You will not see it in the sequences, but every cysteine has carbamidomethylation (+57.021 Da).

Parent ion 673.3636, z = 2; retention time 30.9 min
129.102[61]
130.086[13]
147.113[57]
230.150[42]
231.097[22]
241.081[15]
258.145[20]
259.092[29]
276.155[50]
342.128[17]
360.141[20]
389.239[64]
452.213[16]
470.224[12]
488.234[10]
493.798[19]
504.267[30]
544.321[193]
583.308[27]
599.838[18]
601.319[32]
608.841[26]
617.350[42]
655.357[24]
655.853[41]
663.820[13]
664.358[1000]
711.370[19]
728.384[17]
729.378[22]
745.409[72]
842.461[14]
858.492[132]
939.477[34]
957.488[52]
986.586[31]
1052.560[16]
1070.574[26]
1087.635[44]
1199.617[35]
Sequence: EETKLQLDIEK (confidence 99%)
Modified residues: none
Chemical formula: C58H100N14O22
Calculated monoisotopic mass: 1344.7137 Da
Matched intensity: 96%
Observed mass: 1344.713 Da
Fragment ions: [(129.102, "y1-H2O+"), (130.086, "y1-NH3+"), (147.113, "y1+"), (230.150, "int. TK"), (231.097, "a2+"), (241.081, "b2-H2O+"), (258.145, "y2-H2O+"), (259.092, "b2+"), (276.155, "y2+"), (342.128, "b3-H2O+"), (360.141, "b3+"), (389.239, "y3+"), (470.224, "b4-H2O+"), (488.234, "b4+"), (493.798, "y8++"), (504.267, "y4+"), (544.321, "y9++"), (583.308, "b5-H2O+"), (599.838, "y10-H2O++"), (601.319, "b5+"), (608.841, "y10++"), (617.350, "y5+"), (664.358, "precursor-H2O++"), (711.370, "b6-H2O+"), (728.384, "y6-NH3+"), (729.378, "b6+"), (745.409, "y6+"), (842.461, "b7+"), (858.492, "y7+"), (939.477, "b8-H2O+"), (957.488, "b8+"), (986.586, "y8+"), (1052.560, "b9-H2O+"), (1070.574, "b9+"), (1087.635, "y9+"), (1199.617, "b10+")]

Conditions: Conditions of this sample: run type: standard. Spectra were acquired by HCD fragmentation. Sample: chemically synthesised peptides.